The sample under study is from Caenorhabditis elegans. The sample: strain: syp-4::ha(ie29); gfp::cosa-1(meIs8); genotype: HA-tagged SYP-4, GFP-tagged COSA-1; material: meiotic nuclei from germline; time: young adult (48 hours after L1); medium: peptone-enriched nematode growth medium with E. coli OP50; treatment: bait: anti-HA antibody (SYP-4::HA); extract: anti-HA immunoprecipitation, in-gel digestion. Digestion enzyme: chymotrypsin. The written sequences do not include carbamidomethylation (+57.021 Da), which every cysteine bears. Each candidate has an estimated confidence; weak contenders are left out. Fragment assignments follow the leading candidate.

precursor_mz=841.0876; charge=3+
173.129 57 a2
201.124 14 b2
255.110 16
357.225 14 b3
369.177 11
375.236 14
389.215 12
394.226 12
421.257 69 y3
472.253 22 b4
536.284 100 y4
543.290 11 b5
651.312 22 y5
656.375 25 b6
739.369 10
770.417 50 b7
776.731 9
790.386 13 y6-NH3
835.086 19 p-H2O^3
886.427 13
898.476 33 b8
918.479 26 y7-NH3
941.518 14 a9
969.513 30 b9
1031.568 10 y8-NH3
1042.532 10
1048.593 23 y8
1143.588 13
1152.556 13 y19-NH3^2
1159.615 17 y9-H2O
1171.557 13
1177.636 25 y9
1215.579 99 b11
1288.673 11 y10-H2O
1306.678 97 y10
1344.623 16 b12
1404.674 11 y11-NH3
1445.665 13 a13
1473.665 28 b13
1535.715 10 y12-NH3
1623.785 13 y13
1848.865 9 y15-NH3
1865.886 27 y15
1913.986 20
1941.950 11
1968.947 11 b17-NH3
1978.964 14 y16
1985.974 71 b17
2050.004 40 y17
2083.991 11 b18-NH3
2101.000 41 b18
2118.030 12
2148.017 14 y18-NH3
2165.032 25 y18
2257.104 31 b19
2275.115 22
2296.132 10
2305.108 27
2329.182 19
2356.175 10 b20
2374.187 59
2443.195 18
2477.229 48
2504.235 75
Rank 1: TVRDALNQAMDEEIKRDDRVF
How sure: 99%
Other possibilities: none
Formula: C105H173N33O37S; Bond coverage: 16 of 20; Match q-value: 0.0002; Protein's organism: Caenorhabditis elegans; Observed mass: 2520.241 Da; Cleavage: one end was not made by the enzyme; Residues whose order the peaks leave open: T1-V2, M10-D11, I14-R16